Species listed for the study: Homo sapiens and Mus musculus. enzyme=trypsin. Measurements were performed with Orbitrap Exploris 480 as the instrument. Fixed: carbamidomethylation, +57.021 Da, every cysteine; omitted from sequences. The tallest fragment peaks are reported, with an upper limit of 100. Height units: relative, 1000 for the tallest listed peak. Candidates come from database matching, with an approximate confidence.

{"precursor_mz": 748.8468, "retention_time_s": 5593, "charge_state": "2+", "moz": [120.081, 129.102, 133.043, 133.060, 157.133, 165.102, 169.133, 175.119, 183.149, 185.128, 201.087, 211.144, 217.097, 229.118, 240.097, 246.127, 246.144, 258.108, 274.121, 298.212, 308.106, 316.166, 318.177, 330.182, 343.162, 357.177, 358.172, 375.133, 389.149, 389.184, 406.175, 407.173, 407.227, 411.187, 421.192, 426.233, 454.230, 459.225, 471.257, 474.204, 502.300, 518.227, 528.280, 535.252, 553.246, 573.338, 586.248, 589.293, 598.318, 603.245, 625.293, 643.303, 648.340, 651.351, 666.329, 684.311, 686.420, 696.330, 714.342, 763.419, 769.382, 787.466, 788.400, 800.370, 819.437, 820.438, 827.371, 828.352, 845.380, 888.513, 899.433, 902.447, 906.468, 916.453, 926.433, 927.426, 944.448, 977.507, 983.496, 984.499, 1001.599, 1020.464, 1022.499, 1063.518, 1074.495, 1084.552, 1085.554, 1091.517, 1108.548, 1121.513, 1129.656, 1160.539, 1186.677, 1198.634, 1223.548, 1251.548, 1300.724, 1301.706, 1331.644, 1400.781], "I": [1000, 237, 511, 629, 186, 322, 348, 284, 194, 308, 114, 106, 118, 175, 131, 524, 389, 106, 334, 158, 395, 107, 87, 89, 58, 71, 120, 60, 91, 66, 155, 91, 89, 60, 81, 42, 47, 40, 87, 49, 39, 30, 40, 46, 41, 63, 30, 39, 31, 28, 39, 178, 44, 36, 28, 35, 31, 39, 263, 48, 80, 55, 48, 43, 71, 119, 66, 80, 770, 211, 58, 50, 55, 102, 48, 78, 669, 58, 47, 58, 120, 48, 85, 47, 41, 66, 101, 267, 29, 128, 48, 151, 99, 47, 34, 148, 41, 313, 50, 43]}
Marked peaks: y1 = 133.060; y2 = 246.144; y3 = 406.175; y4 = 553.246; b3 = 358.172; b4 = 471.257; b5 = 528.280; b6 = 643.303; b7 = 714.342; b8 = 845.380; b9 = 944.448; b10 = 1091.517; b11 = 1251.548; y2-NH3 = 229.118; y3-NH3 = 389.149; y10-H2O = 1121.513; b4-NH3 = 454.230; b6-H2O = 625.293; b7-H2O = 696.330; b8-H2O = 827.371; b8-NH3 = 828.352; b9-H2O = 926.433; b9-NH3 = 927.426; b10-NH3 = 1074.495; a9 = 916.453; a10 = 1063.518; a11 = 1223.548; internal CL-CO = 246.127; internal CL = 274.121; internal FC = 308.106; internal NDI = 343.162; internal IGDA = 357.177; internal GDAM = 375.133; internal VFC = 407.173; internal FCL = 421.192; imm F = 120.081; imm C(cam) = 133.043
Possible peptides:
  KNDIGDAMVFCLN - confident, 99%
Mods: only the fixed ones; Molecular formula: C63H101N17O21S2; Theoretical neutral mass: 1495.6799 Da; Precursor error: -0.6 ppm; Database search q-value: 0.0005; Residues the ladder does not order: K1-D3